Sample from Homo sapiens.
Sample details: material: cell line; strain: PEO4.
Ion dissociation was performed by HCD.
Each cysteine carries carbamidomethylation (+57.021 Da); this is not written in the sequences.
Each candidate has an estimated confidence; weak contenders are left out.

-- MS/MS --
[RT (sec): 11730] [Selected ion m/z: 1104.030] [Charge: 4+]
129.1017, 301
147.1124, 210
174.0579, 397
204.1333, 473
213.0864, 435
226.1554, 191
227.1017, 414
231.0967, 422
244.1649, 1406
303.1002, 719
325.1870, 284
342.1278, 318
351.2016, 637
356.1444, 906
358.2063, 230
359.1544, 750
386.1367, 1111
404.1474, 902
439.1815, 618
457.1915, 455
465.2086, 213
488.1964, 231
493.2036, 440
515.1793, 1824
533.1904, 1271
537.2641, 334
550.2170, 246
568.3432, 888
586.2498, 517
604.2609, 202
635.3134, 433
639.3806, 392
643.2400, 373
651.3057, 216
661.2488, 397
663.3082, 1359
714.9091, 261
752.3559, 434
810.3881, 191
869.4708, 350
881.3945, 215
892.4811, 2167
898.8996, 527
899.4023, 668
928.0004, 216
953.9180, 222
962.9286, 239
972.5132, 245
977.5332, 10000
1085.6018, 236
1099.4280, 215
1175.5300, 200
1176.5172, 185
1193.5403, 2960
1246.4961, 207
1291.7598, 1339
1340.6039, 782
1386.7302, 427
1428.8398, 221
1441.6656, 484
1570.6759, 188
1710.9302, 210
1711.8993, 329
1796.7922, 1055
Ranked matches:
1) (carb)-NWDDMEKIWHHTFYN(deam)ELRVAPEEHPVLLTEAPLNPK (toss-up, 40%)
2) (carb)-N(deam)WDDMEKIWHHTFYNELRVAPEEHPVLLTEAPLNPK (long shot, 30%)
3) (carb)-NWDDMEKIWHHTFYNELRVAPEEHPVLLTEAPLNPK via the M+1 peak (long shot, 15%)
Matched peaks for the leading candidate: y(1)-H2O+ (129.1017); y(1)+ (147.1124); y(2)-H2O+ (226.1554); y(2)+ (244.1649); internal PLN (325.1870); internal PEE (356.1444); y(3)+ (358.2063); internal PEEH (493.2036); y(5)+ (568.3432); y(6)+ (639.3806); y(13)++ (714.9091); y(8)+ (869.4708); y(16)++ (892.4811); y(17)++ (928.0004); y(18)++ (977.5332); y(12)+ (1291.7598)